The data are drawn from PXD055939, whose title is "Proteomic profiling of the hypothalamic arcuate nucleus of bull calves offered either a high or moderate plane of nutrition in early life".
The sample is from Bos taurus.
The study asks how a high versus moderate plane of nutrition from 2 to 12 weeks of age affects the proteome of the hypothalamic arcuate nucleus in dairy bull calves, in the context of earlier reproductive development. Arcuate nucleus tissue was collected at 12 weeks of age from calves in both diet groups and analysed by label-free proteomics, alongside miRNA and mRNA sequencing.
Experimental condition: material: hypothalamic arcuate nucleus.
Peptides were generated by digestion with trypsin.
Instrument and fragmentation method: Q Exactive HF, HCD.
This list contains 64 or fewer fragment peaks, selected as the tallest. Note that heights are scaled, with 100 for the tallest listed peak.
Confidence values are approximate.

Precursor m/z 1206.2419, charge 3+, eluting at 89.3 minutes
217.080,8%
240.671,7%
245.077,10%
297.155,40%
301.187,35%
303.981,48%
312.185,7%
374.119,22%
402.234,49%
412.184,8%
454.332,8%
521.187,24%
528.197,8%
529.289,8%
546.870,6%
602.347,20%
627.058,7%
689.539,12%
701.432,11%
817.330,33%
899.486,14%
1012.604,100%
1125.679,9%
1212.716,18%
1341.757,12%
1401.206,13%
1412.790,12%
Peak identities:
301.187	y3
402.234	y4
602.347	y6
1012.604	y10
1125.679	y11
1212.716	y12
1341.757	y13
1412.790	y14
245.077	b2
374.119	b3
521.187	b4
817.330	b7
217.080	a2
297.155	int PAQ
412.184	int QPGE
Interpretation: DEEFPAQPGEEDVASTGTESQAESIPTIVSITPGK
Confidence: fairly confident, 90%
Calculated monoisotopic mass: 3615.6952 Da
Matched intensity: 73%
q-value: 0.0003
Residues whose order the peaks leave open: D1-E2, P5-Q7, P8-Q21, P26-V29, S30-I31, P33-K35